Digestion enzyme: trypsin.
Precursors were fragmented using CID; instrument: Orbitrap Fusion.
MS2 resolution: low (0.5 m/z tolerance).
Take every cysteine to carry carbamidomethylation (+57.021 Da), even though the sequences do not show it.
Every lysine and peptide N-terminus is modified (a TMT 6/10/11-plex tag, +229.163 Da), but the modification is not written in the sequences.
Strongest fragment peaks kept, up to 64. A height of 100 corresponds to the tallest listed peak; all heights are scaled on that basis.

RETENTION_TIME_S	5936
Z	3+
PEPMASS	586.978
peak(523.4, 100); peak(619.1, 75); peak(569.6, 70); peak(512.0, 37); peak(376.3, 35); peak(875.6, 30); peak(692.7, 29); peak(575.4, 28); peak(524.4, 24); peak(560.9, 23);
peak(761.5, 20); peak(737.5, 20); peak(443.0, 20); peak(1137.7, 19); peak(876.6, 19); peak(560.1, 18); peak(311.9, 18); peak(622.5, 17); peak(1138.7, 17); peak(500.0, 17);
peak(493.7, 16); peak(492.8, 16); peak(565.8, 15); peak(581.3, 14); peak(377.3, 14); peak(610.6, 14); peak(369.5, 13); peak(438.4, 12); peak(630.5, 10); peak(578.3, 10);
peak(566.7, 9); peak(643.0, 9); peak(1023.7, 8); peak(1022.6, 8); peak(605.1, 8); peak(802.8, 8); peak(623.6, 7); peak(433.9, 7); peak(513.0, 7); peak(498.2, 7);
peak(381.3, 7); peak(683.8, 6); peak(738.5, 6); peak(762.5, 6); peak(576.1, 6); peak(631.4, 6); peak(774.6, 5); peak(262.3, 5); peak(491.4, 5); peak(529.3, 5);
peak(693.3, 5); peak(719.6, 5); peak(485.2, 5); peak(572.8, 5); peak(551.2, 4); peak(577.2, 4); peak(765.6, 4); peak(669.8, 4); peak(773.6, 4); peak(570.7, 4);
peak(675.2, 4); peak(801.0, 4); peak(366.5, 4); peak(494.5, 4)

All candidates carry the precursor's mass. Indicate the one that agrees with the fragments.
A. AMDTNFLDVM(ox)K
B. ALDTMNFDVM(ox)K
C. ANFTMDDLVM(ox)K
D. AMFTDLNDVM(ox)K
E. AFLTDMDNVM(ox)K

Option B, ALDTMNFDVM(ox)K. Tally of matched b and y ions: 10 for A, 15 for B, 6 for C, 9 for D and 9 for E.

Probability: 99%
Marked peaks:
ion	m/z
y2	523.4
b9++	619.1
b8++	569.6
b7++	512.0
y1	376.3
b6	875.6
b10++	692.7
y2 isotope	524.4
b5	761.5
y4	737.5
y5++	443.0
b8	1137.7
b6 isotope	876.6
y3++	311.9
y3	622.5
b8 isotope	1138.7
y6++	500.0
prec-H2O+++	581.3
y4++	369.5
b6++	438.4
b4	630.5
b7	1022.6
y3 isotope	623.6
y5-H2O++	433.9
b5++	381.3
y4 isotope	738.5
b5 isotope	762.5
b4 isotope	631.4
y2++	262.3